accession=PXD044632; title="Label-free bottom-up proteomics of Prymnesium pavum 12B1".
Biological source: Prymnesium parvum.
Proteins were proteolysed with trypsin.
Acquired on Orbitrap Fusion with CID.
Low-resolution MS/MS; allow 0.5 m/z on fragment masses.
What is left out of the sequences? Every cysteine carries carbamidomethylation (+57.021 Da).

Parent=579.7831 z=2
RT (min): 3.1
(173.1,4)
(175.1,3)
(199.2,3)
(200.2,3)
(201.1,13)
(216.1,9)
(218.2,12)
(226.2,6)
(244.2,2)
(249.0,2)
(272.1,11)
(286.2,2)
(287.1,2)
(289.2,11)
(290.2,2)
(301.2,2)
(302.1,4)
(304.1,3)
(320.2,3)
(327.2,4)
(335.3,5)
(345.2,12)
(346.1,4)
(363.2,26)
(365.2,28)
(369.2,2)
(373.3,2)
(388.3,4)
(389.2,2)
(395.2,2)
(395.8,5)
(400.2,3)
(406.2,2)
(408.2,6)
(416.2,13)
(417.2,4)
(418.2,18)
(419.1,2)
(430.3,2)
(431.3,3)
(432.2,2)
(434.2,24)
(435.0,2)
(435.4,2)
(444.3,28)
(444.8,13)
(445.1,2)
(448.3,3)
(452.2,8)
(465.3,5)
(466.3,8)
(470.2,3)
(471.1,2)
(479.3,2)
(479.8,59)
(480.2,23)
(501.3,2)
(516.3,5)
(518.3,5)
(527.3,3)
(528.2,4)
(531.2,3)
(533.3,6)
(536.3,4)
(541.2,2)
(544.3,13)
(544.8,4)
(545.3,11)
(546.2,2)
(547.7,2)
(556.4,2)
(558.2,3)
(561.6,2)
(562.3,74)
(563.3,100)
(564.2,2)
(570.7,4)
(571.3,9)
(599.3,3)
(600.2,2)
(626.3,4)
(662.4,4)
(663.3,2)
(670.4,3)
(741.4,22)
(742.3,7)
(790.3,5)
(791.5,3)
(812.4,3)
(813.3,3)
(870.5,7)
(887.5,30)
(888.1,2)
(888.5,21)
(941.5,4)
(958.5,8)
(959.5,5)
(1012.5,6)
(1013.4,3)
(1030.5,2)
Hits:
- AEAPKEDEAAK - 99%
Elemental formula: C48H79N13O20; Theoretical neutral mass: 1157.5564 Da; Mass error: -4.1 ppm; Share of listed intensity explained: 36%; Protein match: Elongation factor 1-beta (AB1Y20_000683, A0AB34K8Q3); Protein's organism: Prymnesium parvum; Order not fixed by the main ion series: K5-E6
Fragment ions:
173.1 a2
201.1 b2
218.2 y2
244.2 a3
272.1 b3
289.2 y3
369.2 b4
400.2 y4-H2O
418.2 y4
419.1 y4 M+1
444.3 y8^2
479.3 b5-H2O
479.8 y9^2
480.2 b5-NH3
533.3 y5
544.3 y10^2
626.3 b6
741.4 b7
742.3 b7 M+1
790.3 y7
791.5 y7 M+1
887.5 y8
958.5 y9
959.5 y9 M+1
1012.5 b10
1013.4 b10 M+1